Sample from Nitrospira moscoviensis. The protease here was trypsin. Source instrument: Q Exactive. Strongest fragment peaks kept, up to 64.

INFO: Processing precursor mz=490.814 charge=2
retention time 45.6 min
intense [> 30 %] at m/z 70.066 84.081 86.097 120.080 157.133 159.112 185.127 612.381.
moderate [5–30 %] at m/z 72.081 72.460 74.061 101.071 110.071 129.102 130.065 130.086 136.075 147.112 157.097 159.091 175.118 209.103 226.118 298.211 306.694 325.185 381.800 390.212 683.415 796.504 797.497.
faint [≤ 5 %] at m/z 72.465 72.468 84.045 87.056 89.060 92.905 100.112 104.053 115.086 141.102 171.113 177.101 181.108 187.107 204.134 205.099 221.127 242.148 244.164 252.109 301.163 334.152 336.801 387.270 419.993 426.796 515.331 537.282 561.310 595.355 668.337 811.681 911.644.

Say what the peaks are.
mz,ion
70.066,immonium P
72.081,immonium V
84.045,immonium Q-NH3
86.097,immonium L/I
101.071,immonium Q
157.133,a2
175.118,y1
185.127,b2
226.118,internal PQ
298.211,b3
306.694,y5^2
325.185,internal PQV
387.270,y3
515.331,y4
595.355,y5-NH3
612.381,y5
683.415,y6
796.504,y7

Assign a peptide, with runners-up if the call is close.
AIIAPQVLR
Probability: 0.99

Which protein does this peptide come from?
Putative Helicase (NITMOv2_3343, A0A0K2GFK9), residues 818 to 826.